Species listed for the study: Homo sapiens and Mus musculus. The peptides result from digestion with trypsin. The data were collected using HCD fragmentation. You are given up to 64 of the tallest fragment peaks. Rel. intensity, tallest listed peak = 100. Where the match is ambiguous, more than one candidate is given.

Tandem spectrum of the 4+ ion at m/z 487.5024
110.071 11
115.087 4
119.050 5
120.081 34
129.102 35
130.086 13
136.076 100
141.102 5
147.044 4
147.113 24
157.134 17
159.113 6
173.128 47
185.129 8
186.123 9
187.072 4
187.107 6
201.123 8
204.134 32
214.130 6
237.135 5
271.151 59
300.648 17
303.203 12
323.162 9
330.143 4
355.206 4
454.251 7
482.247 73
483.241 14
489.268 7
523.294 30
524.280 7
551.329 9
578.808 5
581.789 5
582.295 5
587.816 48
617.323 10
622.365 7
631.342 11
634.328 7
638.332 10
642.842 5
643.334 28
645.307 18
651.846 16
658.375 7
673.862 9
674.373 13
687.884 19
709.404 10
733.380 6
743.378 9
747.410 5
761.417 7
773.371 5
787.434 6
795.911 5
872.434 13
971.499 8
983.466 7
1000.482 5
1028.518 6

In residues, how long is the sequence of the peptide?
Number of residues: 18.

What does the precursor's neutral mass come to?
Taking the proton mass 1.00728 off the m/z and then multiplying by 4 gives 1945.980 Da.

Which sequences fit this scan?
RGGPNYQEGLRVMGEVGK (confident)

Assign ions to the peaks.
129.102,y1-H2O
130.086,y1-NH3
136.076,Y immonium
147.113,y1
186.123,y2-H2O
187.072,int EG
187.107,y2-NH3
204.134,y2
214.130,b2
271.151,b3
303.203,y3
323.162,b6^2
454.251,a5
482.247,b5
483.241,prec-NH3^4
489.268,y5
523.294,y10^2
578.808,y11-H2O^2
587.816,y11^2
642.842,y12-H2O^2
643.334,y12-NH3^2
645.307,b6
651.846,y12^2
733.380,y13^2
773.371,b7
872.434,b16^2